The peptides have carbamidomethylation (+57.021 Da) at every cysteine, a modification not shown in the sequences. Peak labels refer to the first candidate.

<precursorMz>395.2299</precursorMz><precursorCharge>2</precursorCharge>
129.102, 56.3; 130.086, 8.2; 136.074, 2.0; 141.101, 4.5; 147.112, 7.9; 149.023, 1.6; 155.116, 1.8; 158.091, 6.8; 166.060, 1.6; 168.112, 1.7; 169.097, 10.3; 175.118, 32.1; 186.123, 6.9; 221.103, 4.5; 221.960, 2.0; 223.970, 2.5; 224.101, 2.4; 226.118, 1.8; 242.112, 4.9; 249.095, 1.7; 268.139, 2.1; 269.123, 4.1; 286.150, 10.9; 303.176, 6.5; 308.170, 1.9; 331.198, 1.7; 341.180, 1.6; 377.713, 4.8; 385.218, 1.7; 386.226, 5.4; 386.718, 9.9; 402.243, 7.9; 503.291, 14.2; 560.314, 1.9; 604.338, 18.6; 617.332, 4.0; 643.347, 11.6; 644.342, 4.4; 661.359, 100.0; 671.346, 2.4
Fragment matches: y1 +R at 175.118 | y2 +Q at 303.176 | y3 +V at 402.243 | y4 +T at 503.291 | y5 +T at 604.338 | y6 +G at 661.359 | b2 +KG at 186.123 | y1-NH3 at 158.091 | y2-NH3 at 286.150 | y3-NH3 at 385.218 | y6-H2O at 643.347 | b2-H2O at 168.112 | b2-NH3 at 169.097 | p-H2O^2 at 386.226 | p-NH3^2 at 386.718
Sequences that fit:
1. KGTTVQR: 99%
Calculated monoisotopic mass: 788.4505 Da; Precursor mass error: -6.6 ppm; Bonds covered: 6 of 6; From protein: Regulator of microtubule dynamics protein 2 (Rmdn2, Q8BSE0); Taxon: Mus musculus; Residues whose order the peaks leave open: none

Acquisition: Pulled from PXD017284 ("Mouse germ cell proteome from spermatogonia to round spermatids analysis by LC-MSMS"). The sample material stems from Mus musculus. Sample details: material: male germ cells; fraction: fraction 2. Proteolytic enzyme: trypsin. Instrument and fragmentation method: Q Exactive HF, HCD.